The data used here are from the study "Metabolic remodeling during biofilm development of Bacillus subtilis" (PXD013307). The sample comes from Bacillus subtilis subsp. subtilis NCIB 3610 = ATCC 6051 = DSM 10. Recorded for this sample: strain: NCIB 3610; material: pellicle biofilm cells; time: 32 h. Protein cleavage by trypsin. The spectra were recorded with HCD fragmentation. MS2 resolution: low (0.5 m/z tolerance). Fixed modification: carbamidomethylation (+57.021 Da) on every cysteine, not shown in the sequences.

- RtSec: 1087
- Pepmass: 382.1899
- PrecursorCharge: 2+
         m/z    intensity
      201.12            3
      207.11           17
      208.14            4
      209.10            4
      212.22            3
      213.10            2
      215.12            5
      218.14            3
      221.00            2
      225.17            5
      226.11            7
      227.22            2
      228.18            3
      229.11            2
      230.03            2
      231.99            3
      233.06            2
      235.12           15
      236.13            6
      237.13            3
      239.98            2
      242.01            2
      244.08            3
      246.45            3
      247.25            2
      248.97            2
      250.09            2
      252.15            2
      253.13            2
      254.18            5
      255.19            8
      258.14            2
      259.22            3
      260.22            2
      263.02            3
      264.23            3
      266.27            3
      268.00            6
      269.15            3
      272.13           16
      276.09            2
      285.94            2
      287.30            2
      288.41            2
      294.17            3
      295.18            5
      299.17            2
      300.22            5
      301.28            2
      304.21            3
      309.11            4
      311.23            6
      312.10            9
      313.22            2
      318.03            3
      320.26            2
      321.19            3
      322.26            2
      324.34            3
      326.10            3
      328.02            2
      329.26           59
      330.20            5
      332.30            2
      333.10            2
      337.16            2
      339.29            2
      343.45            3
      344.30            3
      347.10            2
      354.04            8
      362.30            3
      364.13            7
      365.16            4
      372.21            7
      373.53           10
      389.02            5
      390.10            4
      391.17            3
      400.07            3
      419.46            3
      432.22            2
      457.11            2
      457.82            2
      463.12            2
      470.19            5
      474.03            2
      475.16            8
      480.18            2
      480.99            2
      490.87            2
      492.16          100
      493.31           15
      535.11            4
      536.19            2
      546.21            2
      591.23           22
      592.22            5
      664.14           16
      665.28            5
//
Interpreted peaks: 244.08 a3, 272.13 b3 or y2, 312.10 y3-NH3, 329.26 y3, 492.16 y4 or b5, 591.23 y5, 592.22 y5 isotope
ID: GDVYGPR 99%
Modified residues: none
Calculated mass: 762.3661 Da
Precursor error: -1.1 ppm
Intensity explained: 37%
Bonds covered: 2 of 6
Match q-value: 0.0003
Neutral mass: 762.365 Da
Stretches of unproven order: G1-D2, V3-Y4, G5-R7